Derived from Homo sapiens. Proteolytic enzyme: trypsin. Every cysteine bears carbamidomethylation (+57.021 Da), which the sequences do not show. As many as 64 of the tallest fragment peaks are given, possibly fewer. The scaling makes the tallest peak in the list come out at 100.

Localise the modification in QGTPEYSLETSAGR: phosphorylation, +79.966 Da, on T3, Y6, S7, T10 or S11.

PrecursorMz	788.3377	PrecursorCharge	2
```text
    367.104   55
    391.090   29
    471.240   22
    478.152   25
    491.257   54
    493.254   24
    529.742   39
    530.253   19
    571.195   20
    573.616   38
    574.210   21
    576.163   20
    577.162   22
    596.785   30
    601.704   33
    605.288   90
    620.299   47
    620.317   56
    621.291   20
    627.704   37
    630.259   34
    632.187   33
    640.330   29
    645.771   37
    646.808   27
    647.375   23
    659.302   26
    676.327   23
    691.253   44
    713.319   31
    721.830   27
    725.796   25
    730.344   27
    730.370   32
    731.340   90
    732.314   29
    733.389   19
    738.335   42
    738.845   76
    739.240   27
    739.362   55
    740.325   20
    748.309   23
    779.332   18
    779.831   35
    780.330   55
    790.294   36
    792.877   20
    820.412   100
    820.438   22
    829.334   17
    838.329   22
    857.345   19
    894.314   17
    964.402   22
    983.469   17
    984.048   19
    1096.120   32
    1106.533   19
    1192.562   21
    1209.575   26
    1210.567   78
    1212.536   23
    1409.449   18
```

QGT[Phospho]PEYSLETSAGR, with T3 as the site. There is a fit between b3 at 367.104, y11^2 at 605.288 and y11 at 1209.575 and T3, and none between b3 at 367.104, y11^2 at 605.288 and y11 at 1209.575 and Y6. There is a fit between b3 at 367.104, y11^2 at 605.288 and y8 at 820.412 and T3, and none between b3 at 367.104, y11^2 at 605.288 and y8 at 820.412 and S7. ion(s): b3 at 367.104, y11^2 at 605.288 and y8 at 820.412 | fits: T3 | does not fit: T10.

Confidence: confident
Labelled peaks: 491.257: y5; 620.299: y6; 733.389: y7; 820.412: y8; 983.469: y9; 1209.575: y11; 605.288: y11^2; 367.104: b3; 1192.562: y11-NH3; 596.785: y11-NH3^2; 646.808: y12-H3PO4^2; 576.163: b5-NH3; 739.240: b6-NH3; 739.362: precursor-H3PO4^2; 779.332: precursor-H2O^2; 779.831: precursor-NH3^2; 780.330: precursor-NH3^2 isotope